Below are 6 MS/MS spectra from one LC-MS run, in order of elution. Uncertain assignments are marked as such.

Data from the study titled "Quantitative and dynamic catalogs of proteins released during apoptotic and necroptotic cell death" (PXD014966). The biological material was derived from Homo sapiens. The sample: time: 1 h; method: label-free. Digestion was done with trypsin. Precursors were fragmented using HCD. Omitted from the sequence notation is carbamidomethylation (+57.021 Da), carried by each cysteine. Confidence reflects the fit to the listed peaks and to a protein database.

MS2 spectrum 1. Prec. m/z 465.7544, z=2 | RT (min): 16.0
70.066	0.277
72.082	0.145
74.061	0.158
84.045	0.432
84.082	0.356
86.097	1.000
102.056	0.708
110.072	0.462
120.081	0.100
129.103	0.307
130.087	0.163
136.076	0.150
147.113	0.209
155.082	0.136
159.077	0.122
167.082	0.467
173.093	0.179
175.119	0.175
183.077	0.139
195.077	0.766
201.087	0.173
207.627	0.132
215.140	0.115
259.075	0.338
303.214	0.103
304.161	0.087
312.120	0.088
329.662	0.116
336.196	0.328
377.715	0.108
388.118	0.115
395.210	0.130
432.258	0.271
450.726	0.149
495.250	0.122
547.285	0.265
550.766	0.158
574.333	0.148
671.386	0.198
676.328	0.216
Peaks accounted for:
336.196  y7^2+
70.066  immonium P
671.386  y7
175.119  y1
74.061  a1
574.333  y6
72.082  immonium V
159.077  b2
377.715  y8-18^2+
Match: TGTPGAVATR
ID confidence: probable
Alternative assignments: nothing close

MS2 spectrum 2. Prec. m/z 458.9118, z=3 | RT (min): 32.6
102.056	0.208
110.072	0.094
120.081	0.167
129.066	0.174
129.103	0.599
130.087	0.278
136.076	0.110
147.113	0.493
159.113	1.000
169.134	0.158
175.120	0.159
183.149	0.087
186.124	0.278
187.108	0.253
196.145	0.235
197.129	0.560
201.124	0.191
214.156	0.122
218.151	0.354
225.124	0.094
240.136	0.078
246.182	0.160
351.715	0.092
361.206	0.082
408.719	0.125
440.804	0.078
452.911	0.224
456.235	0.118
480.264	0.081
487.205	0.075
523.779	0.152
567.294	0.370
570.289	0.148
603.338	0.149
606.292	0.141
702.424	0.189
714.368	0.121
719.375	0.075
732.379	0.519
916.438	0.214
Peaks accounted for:
129.103  y1-18
147.113  y1
567.294  y10^2+
218.151  y2
130.087  y1-17
452.911  precursor-18^3+
102.056  immonium E
201.124  y2-17
523.779  y9^2+
570.289  b10-18^2+
214.156  a2
456.235  b8-18^2+
225.124  b2-17
480.264  y8^2+
Match: QISSLRDEVEAK
ID confidence: probable
Alternative assignments: nothing close

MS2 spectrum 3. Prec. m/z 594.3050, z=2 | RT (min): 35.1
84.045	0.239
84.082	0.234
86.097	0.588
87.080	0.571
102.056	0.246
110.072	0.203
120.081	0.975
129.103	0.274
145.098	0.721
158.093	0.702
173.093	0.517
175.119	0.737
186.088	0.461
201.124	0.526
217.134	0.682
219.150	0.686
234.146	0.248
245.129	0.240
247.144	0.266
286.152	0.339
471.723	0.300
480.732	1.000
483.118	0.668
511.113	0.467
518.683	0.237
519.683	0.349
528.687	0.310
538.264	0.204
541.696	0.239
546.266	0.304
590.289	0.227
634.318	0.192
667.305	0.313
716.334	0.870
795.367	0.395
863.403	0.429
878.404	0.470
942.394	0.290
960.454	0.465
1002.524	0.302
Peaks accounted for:
158.093  a2
86.097  immonium L/I
186.088  b2
1002.524  y11
129.103  y1-18
234.146  y2
102.056  immonium E
84.045  immonium E-18
84.082  immonium K-17
Match: NAGGGGLENALSK
ID confidence: possible
Alternative assignments: nothing close
Probable second peptide in the scan: FVM(+15.99)QEEFSR (2+), giving y1 175.119, b2 247.144, y4 538.264, y5 667.305, y6 795.367, y7 942.394

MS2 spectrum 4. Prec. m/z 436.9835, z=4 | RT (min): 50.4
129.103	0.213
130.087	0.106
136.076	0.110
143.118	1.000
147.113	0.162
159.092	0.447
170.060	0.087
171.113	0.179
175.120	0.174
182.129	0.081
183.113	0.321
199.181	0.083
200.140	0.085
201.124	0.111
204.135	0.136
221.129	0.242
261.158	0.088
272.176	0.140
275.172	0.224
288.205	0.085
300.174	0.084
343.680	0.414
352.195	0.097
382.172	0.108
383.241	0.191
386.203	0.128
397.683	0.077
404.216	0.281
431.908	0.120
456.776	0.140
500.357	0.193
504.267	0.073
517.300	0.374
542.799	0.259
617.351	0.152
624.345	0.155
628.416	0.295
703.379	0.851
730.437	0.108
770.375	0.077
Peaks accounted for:
129.103  y1-18
147.113  y1
204.135  y2
130.087  y1-17
770.375  y7
Match: GGVVAGNVAHILDSNHGK
ID confidence: possible
Alternative assignments: nothing close

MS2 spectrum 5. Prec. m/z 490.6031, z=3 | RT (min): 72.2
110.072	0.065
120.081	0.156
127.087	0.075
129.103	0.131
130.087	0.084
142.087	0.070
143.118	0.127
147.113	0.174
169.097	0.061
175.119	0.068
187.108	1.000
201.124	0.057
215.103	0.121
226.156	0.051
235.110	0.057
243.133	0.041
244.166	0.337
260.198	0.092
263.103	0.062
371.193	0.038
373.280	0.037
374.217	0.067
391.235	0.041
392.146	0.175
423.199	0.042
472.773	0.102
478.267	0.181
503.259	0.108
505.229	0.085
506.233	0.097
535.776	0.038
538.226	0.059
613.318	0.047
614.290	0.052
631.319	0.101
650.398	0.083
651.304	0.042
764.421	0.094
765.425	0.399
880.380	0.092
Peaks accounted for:
503.259  y4
631.319  y5
175.119  y1
374.217  y3
614.290  y5-17
613.318  b5
371.193  b3
Match: LQELELLQEAQR
ID confidence: probable
Alternative assignments: nothing close

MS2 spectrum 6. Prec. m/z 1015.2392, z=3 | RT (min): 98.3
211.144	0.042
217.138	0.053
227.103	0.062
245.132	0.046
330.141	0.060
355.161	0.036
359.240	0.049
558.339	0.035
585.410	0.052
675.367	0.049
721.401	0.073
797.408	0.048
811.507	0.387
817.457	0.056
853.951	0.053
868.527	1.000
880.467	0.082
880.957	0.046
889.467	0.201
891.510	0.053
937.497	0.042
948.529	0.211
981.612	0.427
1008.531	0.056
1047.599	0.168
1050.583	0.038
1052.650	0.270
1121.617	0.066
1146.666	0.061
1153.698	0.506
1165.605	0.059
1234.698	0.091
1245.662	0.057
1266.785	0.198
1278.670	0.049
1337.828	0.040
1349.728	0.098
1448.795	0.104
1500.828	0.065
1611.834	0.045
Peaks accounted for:
868.527  y8
1153.698  y11
981.612  y9
811.507  y7
1052.650  y10
889.467  b18^2+
1266.785  y12
1448.795  b14
1349.728  b13
1234.698  b12
880.467  b9
1121.617  b11
227.103  internal PE
330.141  internal SGNA
1008.531  b10
853.951  b17^2+
585.410  y5
675.367  b13^2+
359.240  y3
880.957  b18-17^2+
937.497  b19-17^2+
1337.828  y13
Match: ALGSGFPHLQLLDVSGNALTALGPELLALR
ID confidence: confident
Alternative assignments: nothing close